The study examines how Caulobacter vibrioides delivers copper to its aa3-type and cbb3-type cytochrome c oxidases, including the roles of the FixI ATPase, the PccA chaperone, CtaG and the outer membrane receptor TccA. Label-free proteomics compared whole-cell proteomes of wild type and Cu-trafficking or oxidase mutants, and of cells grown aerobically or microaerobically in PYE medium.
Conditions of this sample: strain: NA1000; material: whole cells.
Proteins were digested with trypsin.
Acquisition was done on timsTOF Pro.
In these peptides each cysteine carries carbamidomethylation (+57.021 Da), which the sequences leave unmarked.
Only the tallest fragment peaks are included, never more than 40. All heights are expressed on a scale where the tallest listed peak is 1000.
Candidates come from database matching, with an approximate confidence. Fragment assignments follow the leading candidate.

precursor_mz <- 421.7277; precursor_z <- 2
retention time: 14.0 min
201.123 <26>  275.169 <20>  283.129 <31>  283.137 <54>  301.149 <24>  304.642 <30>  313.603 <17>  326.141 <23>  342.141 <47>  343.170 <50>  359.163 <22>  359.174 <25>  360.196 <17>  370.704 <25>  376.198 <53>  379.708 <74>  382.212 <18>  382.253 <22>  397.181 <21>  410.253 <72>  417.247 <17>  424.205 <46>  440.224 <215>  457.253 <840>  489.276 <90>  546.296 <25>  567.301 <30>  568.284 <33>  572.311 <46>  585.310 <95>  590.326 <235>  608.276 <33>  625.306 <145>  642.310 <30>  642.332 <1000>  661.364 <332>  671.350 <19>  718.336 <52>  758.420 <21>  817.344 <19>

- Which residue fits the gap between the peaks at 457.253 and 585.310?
  For a gap of 128.057, the match is glutamine (Q), with residue mass 128.059.

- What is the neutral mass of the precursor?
  The neutral mass is 841.441 Da, from (m/z − 1.00728) × 2.

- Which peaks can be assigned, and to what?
  360.20 y3 +NAR, 457.25 y4 +P, 585.31 y5 +Q, 642.33 y6 +G, 201.12 b2 +SL, 343.17 y3-NH3, 440.22 y4-NH3, 568.28 y5-NH3, 625.31 y6-NH3, 397.18 int(GQPN)

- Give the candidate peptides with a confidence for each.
  SLGQPNAR
ID confidence: confident, 99%
Could also be: none in contention

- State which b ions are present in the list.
  b2.

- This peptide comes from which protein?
  Lipoprotein (CCNA_03167, A0A0H3CCJ3), residues 77 to 84.